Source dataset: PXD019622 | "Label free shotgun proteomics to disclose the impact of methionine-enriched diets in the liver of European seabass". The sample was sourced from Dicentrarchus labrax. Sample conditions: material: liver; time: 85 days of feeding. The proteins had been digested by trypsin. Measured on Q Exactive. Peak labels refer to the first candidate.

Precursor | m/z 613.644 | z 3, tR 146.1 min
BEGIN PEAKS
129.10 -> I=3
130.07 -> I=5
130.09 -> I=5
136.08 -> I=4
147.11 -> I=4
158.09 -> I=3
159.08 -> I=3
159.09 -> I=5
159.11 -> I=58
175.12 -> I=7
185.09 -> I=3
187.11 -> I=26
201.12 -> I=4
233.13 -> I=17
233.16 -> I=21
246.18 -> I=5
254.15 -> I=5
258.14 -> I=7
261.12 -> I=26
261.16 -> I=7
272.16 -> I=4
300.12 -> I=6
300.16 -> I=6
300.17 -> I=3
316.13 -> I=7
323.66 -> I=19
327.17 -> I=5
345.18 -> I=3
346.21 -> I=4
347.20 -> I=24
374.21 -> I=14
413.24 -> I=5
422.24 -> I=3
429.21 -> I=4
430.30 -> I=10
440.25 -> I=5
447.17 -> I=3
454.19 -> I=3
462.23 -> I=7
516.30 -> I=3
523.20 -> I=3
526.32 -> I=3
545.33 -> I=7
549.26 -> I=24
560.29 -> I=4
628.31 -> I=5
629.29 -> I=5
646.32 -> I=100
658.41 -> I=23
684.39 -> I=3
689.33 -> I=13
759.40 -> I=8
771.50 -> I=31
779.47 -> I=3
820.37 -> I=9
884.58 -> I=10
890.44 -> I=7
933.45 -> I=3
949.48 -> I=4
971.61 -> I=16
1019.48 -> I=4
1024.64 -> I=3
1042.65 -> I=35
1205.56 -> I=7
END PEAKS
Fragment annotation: 175.12 = y1+, 347.20 = y3+, 462.23 = y4+, 549.26 = y5+, 646.32 = y6+, 323.66 = y6++, 759.40 = y7+, 890.44 = y8+, 1019.48 = y9+, 1205.56 = y10+, 261.16 = b2+, 949.48 = b7+, 158.09 = y1-NH3+, 628.31 = y6-H2O+, 629.29 = y6-NH3+, 233.16 = a2+, 300.12 = internal PSD, 374.21 = internal PYI, 429.21 = internal IWE, 447.17 = internal WEM, 560.29 = internal PYIW, 689.33 = internal PYIWE, 820.37 = internal PYIWEM, 136.08 = imm(Y), 159.09 = imm(W)
Call: LFPYIWEMLPSDATR
Reliability: 99%
Modified residues: none
Explained intensity: 46%
Bonds covered: 10 of 14
Precursor neutral mass: 1837.910 Da
Order not fixed by the main ion series: L1-F2, P3-I5, A13-T14